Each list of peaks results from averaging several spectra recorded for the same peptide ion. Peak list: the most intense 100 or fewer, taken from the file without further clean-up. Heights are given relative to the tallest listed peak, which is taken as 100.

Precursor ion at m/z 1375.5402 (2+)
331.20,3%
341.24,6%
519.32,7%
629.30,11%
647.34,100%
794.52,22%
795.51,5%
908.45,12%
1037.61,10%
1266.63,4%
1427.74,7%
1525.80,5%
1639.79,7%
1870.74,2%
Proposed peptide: GLC[+57.0215]M[+15.9949]SSNNC[+57.0215]ANVC[+57.0215]QTENFPGGEC[+57.0215]K (0.90)
Modified residues: carbamidomethylation on C3, oxidation on M4, carbamidomethylation on C9, carbamidomethylation on C13 and carbamidomethylation on C23; Elemental formula: C106H168N34O42S5; Theoretical neutral mass: 2749.0659 Da; Matched intensity: 90%; Bond coverage: 9 of 23; Order not fixed by the main ion series: G1-C3, M4-N8, C9-A10, V12-C13, Q14-T15, P19-K24
Peaks accounted for: [(331.20, "b3"), (629.30, "y6-H2O"), (647.34, "y6"), (794.52, "y7"), (795.51, "y7 M+1"), (908.45, "y8"), (1037.61, "y9"), (1266.63, "y11"), (1525.80, "y13"), (1639.79, "y14"), (1870.74, "y16")]

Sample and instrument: The sample derives from Zea mays. Method used for fragmentation: HCD. Expect fragment mass errors of up to 0.5 m/z.